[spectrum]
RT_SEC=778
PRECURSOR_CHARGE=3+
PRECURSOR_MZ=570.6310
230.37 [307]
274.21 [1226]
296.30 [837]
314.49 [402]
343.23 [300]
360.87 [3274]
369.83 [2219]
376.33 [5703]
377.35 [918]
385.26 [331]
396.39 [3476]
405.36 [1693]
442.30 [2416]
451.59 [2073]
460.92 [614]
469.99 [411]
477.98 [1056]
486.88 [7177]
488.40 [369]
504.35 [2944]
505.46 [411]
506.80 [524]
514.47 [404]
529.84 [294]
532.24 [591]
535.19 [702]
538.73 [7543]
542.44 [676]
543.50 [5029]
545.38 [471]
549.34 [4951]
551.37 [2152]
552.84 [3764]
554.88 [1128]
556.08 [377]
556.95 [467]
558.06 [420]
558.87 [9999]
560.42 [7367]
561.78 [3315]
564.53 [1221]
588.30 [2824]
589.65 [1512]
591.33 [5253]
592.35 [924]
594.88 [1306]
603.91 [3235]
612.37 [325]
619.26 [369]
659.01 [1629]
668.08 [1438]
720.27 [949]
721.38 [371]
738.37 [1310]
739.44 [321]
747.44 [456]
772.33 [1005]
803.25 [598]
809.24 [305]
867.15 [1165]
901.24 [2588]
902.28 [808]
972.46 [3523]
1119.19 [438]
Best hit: (+229.16)-EQTPSEAM(+15.99)SQK(+229.16) (near certain, 99%)
Formula: C65[13C]8H122N16[15N]2O26S | Monoisotopic mass: 1708.8707 Da | Precursor error: +0.2 ppm | Source protein: Specifically androgen-regulated gene protein (SARG, Q9BW04)
Peak identities: 296.30 = y(3) 2+ | 369.83 = y(4) 2+ | 376.33 = y(1) | 377.35 = y(1) M+1 | 405.36 = y(5) 2+ | 442.30 = b(6)-H2O 2+ | 451.59 = b(6) 2+ | 469.99 = y(6) 2+ | 477.98 = b(7)-H2O 2+ | 486.88 = b(7) 2+ | 504.35 = y(2) | 505.46 = y(2) M+1 | 551.37 = b(8)-H2O 2+ | 560.42 = b(8) 2+ | 561.78 = y(8) 2+ | 588.30 = b(3) | 591.33 = y(3) | 592.35 = y(3) M+1 | 594.88 = b(9)-H2O 2+ | 603.91 = b(9) 2+ | 612.37 = y(9) 2+ | 659.01 = b(10)-H2O 2+ | 668.08 = b(10) 2+ | 720.27 = y(4)-H2O | 738.37 = y(4) | 739.44 = y(4) M+1 | 772.33 = b(5) | 972.46 = b(7)

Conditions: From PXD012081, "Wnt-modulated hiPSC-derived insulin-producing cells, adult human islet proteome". The sample is from Homo sapiens. Sample conditions: run type: fraction series; material: hiPSC-derived pancreatic endocrine cells and adult pancreatic islets (mixed in TMT pool); extract: basic pH reversed-phase peptide fraction. The protein sample was treated with trypsin for digestion. Spectra from Orbitrap Fusion, fragmentation method CID. Fragment tolerance: 0.5 m/z.